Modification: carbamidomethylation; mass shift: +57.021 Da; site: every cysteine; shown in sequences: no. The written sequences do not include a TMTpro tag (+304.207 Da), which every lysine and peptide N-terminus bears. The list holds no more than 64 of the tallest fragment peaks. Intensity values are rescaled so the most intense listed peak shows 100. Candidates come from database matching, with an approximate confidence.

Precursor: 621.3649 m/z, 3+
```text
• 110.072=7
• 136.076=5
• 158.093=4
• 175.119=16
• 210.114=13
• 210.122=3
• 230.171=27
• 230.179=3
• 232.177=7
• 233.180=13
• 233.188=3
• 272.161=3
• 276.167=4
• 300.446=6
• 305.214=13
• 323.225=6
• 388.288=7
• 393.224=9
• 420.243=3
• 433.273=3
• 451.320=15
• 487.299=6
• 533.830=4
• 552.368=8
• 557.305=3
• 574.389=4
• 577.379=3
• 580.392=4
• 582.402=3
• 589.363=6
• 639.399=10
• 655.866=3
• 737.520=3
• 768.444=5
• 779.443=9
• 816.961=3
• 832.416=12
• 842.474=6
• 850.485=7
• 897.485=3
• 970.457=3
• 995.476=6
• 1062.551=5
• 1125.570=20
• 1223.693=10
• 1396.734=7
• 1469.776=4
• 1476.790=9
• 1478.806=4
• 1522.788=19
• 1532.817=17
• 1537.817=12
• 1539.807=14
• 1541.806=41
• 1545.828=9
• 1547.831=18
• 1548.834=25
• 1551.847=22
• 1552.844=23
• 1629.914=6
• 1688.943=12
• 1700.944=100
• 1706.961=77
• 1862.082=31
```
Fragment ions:
y1	451.32
y2	552.37
y3	639.40
y4	768.44
y5	897.49
y8	1125.57
b1	737.52
b6	1223.69
b7^2+	655.87
prec	1862.08
intact tag	305.21
Match: KGGNEESTK 90%
Mods: only the fixed ones
Elemental formula: C61[13C]21H139N15[15N]6O26
Intensity explained: 16%
From protein: Superoxide dismutase [Cu-Zn] (SOD1, P00441)
Residues: 129-137
Observed mass: 1861.073 Da
Peptide ends: one end was not made by the enzyme
Stretches of unproven order: G2-N4

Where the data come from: Biological source: Homo sapiens. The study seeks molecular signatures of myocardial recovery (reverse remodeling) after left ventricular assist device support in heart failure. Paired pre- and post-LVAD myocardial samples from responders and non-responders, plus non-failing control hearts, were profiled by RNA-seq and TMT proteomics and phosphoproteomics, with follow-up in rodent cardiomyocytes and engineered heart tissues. Enzymatic digestion was performed using trypsin. Acquired on Q Exactive HF-X. Fragments with a clear isotope pattern were recalculated as singly charged ions.